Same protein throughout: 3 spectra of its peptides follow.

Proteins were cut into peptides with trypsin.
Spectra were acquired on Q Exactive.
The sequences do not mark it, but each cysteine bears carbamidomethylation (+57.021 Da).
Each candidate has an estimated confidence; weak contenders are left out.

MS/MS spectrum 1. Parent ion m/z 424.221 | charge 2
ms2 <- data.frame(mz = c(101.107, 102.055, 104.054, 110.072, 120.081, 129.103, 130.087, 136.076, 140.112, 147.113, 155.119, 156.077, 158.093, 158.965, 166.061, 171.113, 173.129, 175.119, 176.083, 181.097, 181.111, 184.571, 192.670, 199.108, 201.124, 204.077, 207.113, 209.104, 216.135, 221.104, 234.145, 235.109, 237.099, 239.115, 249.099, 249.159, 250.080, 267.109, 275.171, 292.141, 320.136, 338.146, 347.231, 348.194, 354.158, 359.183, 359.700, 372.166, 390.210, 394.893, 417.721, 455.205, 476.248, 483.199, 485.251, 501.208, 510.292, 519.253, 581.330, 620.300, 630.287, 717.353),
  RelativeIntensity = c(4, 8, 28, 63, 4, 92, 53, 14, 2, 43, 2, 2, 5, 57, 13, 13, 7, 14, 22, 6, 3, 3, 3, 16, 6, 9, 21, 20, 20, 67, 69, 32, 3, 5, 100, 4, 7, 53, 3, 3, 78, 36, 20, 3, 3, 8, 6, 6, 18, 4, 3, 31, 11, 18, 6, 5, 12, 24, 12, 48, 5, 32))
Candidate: EHAYLSK
Confidence: very high, 99%
Identified fragments: [(101.107, "K immonium"), (102.055, "a1+"), (110.072, "H immonium"), (129.103, "y1-H2O+"), (130.087, "y1-NH3+"), (136.076, "Y immonium"), (147.113, "y1+"), (173.129, "internal LS-CO"), (201.124, "internal LS"), (207.113, "internal AY-CO"), (209.104, "internal HA"), (216.135, "y2-H2O+"), (234.145, "y2+"), (235.109, "internal AY"), (239.115, "a2+"), (249.099, "b2-H2O+"), (267.109, "b2+"), (320.136, "b3-H2O+"), (338.146, "b3+"), (347.231, "y3+"), (348.194, "internal AYL"), (359.700, "y6++"), (372.166, "internal HAY"), (483.199, "b4-H2O+"), (485.251, "internal HAYL"), (501.208, "b4+"), (510.292, "y4+"), (581.330, "y5+")]

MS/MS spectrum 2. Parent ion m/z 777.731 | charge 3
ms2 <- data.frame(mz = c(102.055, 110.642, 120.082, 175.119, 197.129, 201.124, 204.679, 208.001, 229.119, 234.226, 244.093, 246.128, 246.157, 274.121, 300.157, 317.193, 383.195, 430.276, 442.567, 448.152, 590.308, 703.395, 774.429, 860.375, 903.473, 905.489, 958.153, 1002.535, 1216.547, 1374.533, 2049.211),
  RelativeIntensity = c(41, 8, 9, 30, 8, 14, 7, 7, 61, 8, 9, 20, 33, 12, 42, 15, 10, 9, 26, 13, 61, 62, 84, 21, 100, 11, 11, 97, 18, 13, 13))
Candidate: LDAIM(ox)QGDLNEIVEALCIAAR
Confidence: very high, 99%
Identified fragments: [(102.055, "E immonium"), (175.119, "y1+"), (201.124, "a2+"), (229.119, "b2+"), (244.093, "internal NE"), (246.128, "internal LC-CO"), (246.157, "y2+"), (274.121, "internal LC"), (300.157, "b3+"), (317.193, "y3+"), (430.276, "y4+"), (448.152, "internal M(ox)QGD"), (590.308, "y5+"), (703.395, "y6+"), (774.429, "y7+"), (860.375, "b8+"), (903.473, "y8+"), (1002.535, "y9+"), (1216.547, "b11+")]

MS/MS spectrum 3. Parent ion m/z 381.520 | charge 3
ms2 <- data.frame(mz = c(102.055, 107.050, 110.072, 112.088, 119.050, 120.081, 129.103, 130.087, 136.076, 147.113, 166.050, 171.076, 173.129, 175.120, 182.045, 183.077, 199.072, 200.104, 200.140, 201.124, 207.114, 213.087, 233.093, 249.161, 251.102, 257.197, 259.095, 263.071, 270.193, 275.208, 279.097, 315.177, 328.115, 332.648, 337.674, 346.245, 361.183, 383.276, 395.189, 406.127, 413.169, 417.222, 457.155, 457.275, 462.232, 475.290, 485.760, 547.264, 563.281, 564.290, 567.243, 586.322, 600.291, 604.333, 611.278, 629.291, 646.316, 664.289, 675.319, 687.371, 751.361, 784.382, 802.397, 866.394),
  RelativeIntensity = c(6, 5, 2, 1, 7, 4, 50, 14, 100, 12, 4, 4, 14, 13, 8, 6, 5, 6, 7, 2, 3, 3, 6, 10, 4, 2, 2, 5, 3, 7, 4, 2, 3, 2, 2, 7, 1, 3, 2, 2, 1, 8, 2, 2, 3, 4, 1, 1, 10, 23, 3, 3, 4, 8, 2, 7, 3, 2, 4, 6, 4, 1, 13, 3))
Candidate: LYDM(ox)EEAKK
Confidence: very high, 99%
Identified fragments: [(102.055, "E immonium"), (129.103, "y1-H2O+"), (130.087, "y1-NH3+"), (136.076, "Y immonium"), (147.113, "y1+"), (249.161, "a2+"), (257.197, "y2-H2O+"), (275.208, "y2+"), (346.245, "y3+"), (406.127, "internal M(ox)EE"), (457.275, "y4-H2O+"), (475.290, "y4+"), (586.322, "y5-H2O+"), (604.333, "y5+"), (687.371, "y6-CH4SO+"), (751.361, "y6+"), (802.397, "y7-CH4SO+"), (866.394, "y7+")]

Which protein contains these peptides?
Peptide chain release factor 1 (prfA, A0AA87NP85, Treponema medium).

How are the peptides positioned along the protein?
EHAYLSK (37-43), LYDMEEAKK (276-284), LDAIMQGDLNEIVEALCIAAR (327-347).

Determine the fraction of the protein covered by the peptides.
Coverage: 37 of 355 residues, 10%.